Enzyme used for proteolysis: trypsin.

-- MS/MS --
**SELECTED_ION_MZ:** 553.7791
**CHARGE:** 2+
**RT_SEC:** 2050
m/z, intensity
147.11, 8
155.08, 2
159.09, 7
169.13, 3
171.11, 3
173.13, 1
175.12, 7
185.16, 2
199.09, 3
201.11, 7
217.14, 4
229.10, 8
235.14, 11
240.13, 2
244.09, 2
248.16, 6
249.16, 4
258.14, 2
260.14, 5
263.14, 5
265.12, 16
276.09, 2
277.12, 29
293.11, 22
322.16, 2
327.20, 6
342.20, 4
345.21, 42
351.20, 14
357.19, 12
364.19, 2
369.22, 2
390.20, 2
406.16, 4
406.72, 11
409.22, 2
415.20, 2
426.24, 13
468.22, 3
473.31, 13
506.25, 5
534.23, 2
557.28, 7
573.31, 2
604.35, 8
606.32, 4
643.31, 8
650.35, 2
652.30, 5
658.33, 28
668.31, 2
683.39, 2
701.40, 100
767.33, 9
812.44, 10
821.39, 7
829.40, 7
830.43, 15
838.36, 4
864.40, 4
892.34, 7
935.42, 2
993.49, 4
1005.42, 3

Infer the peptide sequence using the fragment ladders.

The neutral mass is 1105.544 Da for the 2+ precursor at m/z 553.7791.

Here is the y series, read from the C-terminus and starting from water plus a proton (19.018):
y1 147.11: +128.09 = K
y2 248.16: +101.05 = T
y3 345.21: +97.05 = P
y4 473.31: +128.10 = K
y5 604.35: +131.04 = M
y6 701.40: +97.05 = P
y7 830.43: +129.03 = E
Step from the final y ion to the whole peptide (MH+): 276.12 = possibly E + F (order not shown)

b ladder from the N-terminus, baseline proton = 1.007:
b2 277.12: +276.11 = possibly E + F (order not shown)
b3 406.16: +129.04 = E

Sequence with mass gaps: (276.11 Da)EPMKPTK.

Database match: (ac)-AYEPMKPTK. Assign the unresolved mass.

- (ac)-AY: calculated 276.111, observed 276.11
The peptide's calculated mass is 1105.548 Da.

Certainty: 99%
Annotated peaks: y1+ = 147.11, internal PM-CO = 201.11, internal PM = 229.10, y2+ = 248.16, internal MK = 260.14, internal YE-CO = 265.12, b2+ = 277.12, internal YE = 293.11, y3-H2O+ = 327.20, y6-H2O++ = 342.20, y3+ = 345.21, y6++ = 351.20, internal PMK = 357.19, b3+ = 406.16, y7-H2O++ = 406.72, y4+ = 473.31, y5+ = 604.35, y6-H2O+ = 683.39, y6+ = 701.40, y7-H2O+ = 812.44, y7+ = 830.43